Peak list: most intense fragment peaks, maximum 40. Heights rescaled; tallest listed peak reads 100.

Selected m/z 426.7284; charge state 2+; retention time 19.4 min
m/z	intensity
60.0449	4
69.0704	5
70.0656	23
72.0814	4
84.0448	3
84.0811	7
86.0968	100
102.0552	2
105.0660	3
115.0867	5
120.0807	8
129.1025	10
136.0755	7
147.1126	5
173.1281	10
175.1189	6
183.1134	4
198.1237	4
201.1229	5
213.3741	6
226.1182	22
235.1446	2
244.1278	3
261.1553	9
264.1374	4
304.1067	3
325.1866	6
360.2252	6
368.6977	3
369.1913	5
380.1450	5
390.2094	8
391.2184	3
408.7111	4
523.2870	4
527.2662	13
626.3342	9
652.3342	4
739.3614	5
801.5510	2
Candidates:
1) ISEYVNK, probability 99%
Molecular formula: C38H61N9O13
Precursor error: +3.9 ppm
Matched intensity: 58%
Precursor neutral mass: 851.442 Da
Order not shown by the fragments: none
Ions assigned:
  60.0449 Imm-S
  72.0814 Imm-V
  84.0448 Imm-E-18
  84.0811 Imm-K-17
  86.0968 Imm-L/I
  102.0552 Imm-E
  129.1025 y1-18
  136.0755 Imm-Y
  147.1126 y1
  173.1281 a2
  183.1134 b2-18
  201.1229 b2
  244.1278 y2-17
  261.1553 y2
  360.2252 y3
  380.1450 internal SEY
  523.2870 y4
  652.3342 y5
  739.3614 y6

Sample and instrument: Organism: Maribacter sp. MAR_2009_72. Experimental condition: strain: MAR_2009_72 (DSM 29384); material: cells; medium: HaHa_100V with 0.3 g/L casamino acids; treatment: galactose; dose: 2 g/L; time: harvest at OD600 0.25. The digestion used trypsin. The peptide ions were fragmented by HCD; the mass spectrometer was Q Exactive HF.